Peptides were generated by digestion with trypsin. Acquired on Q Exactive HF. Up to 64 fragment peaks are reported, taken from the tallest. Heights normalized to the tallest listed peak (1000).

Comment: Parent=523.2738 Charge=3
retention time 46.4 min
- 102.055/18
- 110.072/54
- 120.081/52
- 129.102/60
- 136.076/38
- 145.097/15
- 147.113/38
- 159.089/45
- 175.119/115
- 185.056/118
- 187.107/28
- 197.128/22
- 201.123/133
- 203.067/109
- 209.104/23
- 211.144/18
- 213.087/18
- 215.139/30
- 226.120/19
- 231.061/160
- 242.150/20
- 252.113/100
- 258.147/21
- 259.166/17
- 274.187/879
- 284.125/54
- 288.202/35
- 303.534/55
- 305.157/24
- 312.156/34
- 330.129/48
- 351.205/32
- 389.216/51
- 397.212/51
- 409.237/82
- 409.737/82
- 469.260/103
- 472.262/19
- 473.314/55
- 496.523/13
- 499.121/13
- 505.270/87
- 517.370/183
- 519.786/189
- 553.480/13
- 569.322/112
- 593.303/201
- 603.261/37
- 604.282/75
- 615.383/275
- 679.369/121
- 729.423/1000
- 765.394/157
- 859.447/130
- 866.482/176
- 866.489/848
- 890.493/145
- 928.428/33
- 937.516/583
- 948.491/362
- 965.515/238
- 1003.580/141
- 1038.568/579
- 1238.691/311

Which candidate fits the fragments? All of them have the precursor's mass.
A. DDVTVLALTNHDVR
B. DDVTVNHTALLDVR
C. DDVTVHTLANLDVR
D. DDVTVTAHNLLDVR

Choice D (DDVTVTAHNLLDVR). b and y ions matched in the spectrum: 9 for A, 10 for B, 9 for C and 14 for D.

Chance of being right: 99%
Assigned peaks: y6 = 729.42 | y2 = 274.19 | y8 = 937.52 | y9 = 1038.57 | y11 = 1238.69 | y5 = 615.38 | y9++ = 519.79 | y7 = 866.48 | b2 = 231.06 | int. VT = 201.12 | y1 = 175.12 | y10++ = 569.32 | a2 = 203.07 | y8++ = 469.26 | H immonium = 110.07 | y3 = 389.22 | b3 = 330.13 | int. AH = 209.10